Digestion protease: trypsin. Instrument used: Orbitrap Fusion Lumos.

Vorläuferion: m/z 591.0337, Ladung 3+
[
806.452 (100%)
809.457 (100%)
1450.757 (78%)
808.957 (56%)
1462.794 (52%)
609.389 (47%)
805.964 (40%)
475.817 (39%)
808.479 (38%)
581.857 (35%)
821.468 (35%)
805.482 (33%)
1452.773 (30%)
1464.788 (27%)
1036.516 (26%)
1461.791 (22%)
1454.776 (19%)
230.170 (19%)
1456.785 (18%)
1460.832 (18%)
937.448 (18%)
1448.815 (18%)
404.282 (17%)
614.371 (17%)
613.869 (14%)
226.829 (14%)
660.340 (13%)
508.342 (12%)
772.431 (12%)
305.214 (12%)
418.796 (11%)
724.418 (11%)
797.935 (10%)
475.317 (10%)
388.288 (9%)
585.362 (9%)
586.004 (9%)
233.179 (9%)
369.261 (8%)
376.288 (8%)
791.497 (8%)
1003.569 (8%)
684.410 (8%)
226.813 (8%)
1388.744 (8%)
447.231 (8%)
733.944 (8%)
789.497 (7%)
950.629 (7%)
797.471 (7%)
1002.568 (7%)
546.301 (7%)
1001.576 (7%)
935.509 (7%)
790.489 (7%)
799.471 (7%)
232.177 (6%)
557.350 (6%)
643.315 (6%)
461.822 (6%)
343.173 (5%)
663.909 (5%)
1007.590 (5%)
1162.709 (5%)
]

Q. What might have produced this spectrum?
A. [TMTpro]-VK[TMTpro]NPN[Deamidated]TGK[TMTpro], 99%

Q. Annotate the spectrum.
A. 609.39 is y3; 475.82 is b3^2; 581.86 is b5^2; 821.47 is y5; 404.28 is b1; 508.34 is y2; 305.21 is intact tag; 418.80 is b2^2; 724.42 is y4; 585.36 is precursor-17^3; 376.29 is a1; 684.41 is y7^2; 950.63 is b3; 935.51 is y6; 1162.71 is b5

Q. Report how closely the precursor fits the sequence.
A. The expected m/z is 591.0346, making the error -1.6 ppm.

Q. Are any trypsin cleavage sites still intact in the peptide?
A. Yes; the enzyme missed 1, after K2.